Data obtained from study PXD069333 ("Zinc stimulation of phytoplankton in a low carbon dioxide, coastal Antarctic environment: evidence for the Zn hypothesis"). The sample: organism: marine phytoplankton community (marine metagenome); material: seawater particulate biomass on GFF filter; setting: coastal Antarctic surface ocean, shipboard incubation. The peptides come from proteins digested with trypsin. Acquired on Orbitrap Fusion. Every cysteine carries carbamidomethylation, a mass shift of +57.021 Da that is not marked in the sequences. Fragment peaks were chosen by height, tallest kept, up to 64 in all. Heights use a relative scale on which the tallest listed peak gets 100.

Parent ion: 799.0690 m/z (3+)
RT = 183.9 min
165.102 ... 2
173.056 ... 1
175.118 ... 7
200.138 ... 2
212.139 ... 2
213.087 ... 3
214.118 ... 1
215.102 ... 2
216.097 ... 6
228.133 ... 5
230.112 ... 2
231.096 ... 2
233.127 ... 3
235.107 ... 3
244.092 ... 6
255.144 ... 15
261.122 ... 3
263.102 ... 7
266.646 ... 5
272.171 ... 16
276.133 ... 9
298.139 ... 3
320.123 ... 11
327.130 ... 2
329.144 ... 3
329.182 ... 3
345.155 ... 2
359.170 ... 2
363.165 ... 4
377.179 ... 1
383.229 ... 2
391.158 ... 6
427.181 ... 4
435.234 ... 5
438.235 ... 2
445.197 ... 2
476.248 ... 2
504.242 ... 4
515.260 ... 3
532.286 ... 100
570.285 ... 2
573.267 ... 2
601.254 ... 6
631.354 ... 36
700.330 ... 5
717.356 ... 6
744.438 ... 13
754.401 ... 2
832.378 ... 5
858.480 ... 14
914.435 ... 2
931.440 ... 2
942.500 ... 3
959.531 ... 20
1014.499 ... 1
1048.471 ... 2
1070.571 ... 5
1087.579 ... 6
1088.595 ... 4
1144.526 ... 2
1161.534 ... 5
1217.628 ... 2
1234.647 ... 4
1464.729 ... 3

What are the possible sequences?
FDGALNVDVTEFQTNLVPYPR 99%

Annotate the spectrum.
[(532.286, "y4"), (631.354, "y5"), (959.531, "y8"), (272.171, "y2"), (255.144, "y2-NH3"), (858.480, "y7"), (744.438, "y6"), (320.123, "b3"), (276.133, "internal-FQ"), (175.118, "y1"), (263.102, "b2"), (717.356, "b7"), (216.097, "internal-TN"), (391.158, "b4"), (1087.579, "y9"), (601.254, "b6-NH3"), (244.092, "internal-DGA"), (1161.534, "b11"), (228.133, "internal-LN"), (700.330, "b7-NH3"), (435.234, "y3"), (266.646, "y4 2+"), (832.378, "b8"), (1070.571, "y9-NH3"), (363.165, "a4"), (1234.647, "y10"), (504.242, "b5"), (233.127, "internal-PY-CO"), (213.087, "internal-TE-H2O"), (261.122, "internal-PY"), (1464.729, "y12"), (329.144, "internal-NVD"), (515.260, "y4-NH3"), (329.182, "internal-TNL"), (235.107, "a2"), (942.500, "y8-NH3"), (231.096, "internal-TE"), (215.102, "internal-VD"), (914.435, "b9-NH3"), (476.248, "a5"), (931.440, "b9"), (200.138, "internal-LN-CO"), (1144.526, "b11-NH3"), (359.170, "internal-FQT-H2O"), (230.112, "internal-QT"), (1217.628, "y10-NH3"), (214.118, "internal-NV"), (1014.499, "b10-H2O"), (173.056, "internal-DG"), (377.179, "internal-FQT")]